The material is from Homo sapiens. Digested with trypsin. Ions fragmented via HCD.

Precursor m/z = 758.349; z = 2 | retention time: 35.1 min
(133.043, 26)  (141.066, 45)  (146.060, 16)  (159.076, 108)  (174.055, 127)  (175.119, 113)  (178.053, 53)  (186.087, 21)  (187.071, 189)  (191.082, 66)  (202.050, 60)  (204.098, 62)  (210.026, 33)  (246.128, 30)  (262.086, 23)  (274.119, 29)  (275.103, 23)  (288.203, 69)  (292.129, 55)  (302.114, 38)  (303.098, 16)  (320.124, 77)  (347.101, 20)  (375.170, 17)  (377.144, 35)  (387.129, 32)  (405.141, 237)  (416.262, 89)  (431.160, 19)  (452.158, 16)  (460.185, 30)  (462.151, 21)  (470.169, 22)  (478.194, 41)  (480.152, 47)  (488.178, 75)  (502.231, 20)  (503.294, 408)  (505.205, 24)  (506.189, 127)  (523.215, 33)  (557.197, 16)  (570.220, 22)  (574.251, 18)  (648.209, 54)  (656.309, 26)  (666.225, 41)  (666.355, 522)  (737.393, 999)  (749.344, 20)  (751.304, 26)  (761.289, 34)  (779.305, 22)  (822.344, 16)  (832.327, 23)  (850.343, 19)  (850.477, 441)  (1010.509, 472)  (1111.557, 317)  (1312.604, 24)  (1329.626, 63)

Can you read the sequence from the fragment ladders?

The precursor sits at m/z 758.349 with charge 2+, so the neutral mass is 1514.683 Da.

y ladder from the C-terminus, baseline water + proton = 19.018:
y1 175.119: +156.101 = R
y2 288.203: +113.084 = L/I
y3 416.262: +128.059 = Q
y4 503.294: +87.032 = S
y5 666.355: +163.061 = Y
y6 737.393: +71.038 = A
y7 850.477: +113.084 = L/I
y8 1010.509: +160.032 = C(+57.02)
y9 1111.557: +101.048 = T
y 1329.626: +218.069 = a gap that fits A + M(+15.99), or M + S (order open)
Beyond the last y ion, up to the whole peptide (MH+): 186.06 = a gap that fits W, or A + D, or E + G (order open)

In the b series, reading runs from the N-terminus and begins at a proton (1.007):
b 187.071: +186.064 = a gap that fits W, or A + D, or E + G (order open)
b 405.141: +218.070 = a gap that fits A + M(+15.99), or M + S (order open)
b 506.189: +101.048 = T
b 666.225: +160.036 = C(+57.02)
b 779.305: +113.080 = L/I
b 850.343: +71.038 = A

Together the steps give <gap 186.064><gap 218.070>TC(cam)LAYSQLR, with each open stretch written as its mass. Each L may be isoleucine.

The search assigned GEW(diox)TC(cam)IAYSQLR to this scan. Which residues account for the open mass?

186.064 Da is GE, whose residues add up to 186.064.
218.070 Da is W(diox), whose residues add up to 218.069.
The peptide's calculated mass is 1514.682 Da.

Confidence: 0.90
Peak assignments: 175.119 y1 | 288.203 y2 | 416.262 y3 | 503.294 y4 | 666.355 y5 | 737.393 y6 | 850.477 y7 | 1010.509 y8 | 1111.557 y9 | 1329.626 y10 | 187.071 b2 | 405.141 b3 | 506.189 b4 | 666.225 b5 | 779.305 b6 | 850.343 b7 | 1312.604 y10-17 | 656.309 y10-18^2 | 387.129 b3-18 | 488.178 b4-18 | 648.209 b5-18 | 761.289 b6-18 | 832.327 b7-18 | 159.076 a2 | 377.144 a3 | 478.194 a4 | 751.304 a6 | 822.344 a7 | 749.344 parent-18^2 | 262.086 internal TC(cam) | 292.129 internal W(diox)T-28 | 302.114 internal W(diox)T-18 | 320.124 internal W(diox)T | 375.170 internal TC(cam)I | 480.152 internal W(diox)TC(cam) | 133.043 Imm-C(cam)